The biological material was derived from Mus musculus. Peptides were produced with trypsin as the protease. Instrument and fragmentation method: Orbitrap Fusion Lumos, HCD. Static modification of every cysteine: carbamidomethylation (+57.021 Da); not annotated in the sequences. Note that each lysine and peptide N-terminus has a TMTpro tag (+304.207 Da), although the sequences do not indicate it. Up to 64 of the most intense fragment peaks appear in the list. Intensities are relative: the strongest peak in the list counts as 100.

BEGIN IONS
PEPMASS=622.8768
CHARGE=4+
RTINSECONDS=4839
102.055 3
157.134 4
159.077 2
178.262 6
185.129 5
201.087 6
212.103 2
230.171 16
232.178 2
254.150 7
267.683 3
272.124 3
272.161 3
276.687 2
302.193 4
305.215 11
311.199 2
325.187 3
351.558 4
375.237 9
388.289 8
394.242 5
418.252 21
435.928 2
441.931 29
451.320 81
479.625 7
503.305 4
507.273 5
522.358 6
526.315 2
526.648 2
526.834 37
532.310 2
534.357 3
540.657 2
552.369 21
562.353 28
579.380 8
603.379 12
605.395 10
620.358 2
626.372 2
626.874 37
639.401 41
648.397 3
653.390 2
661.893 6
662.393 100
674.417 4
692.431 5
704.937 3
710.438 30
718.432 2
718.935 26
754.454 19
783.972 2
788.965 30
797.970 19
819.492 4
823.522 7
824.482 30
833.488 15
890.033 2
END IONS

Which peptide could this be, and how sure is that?
SDLKAEALASAIASTK, 0.99

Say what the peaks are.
{"102.055": "E immonium", "157.134": "int(AL-CO)", "159.077": "int(AS)", "185.129": "int(AL)", "201.087": "int(AE)", "254.150": "int(LAS-H2O)", "267.683": "y2-H2O++", "272.124": "int(AEA)", "272.161": "int(LAS)", "276.687": "y2++", "305.215": "tag ion", "311.199": "y3-H2O++", "451.320": "y1", "507.273": "b2", "526.834": "b4++", "534.357": "y2-H2O", "552.369": "y2", "562.353": "b5++", "620.358": "b3", "626.874": "b6++", "639.401": "y3", "653.390": "b7-H2O++", "662.393": "b7++", "692.431": "y4-H2O", "710.438": "y4", "718.935": "b8++", "754.454": "b9++", "788.965": "b10-H2O++", "797.970": "b10++", "823.522": "y5", "824.482": "b11-H2O++", "833.488": "b11++", "890.033": "b12++"}

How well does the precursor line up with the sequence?
The mass error is +2.0 ppm, as the calculated m/z is 622.8755.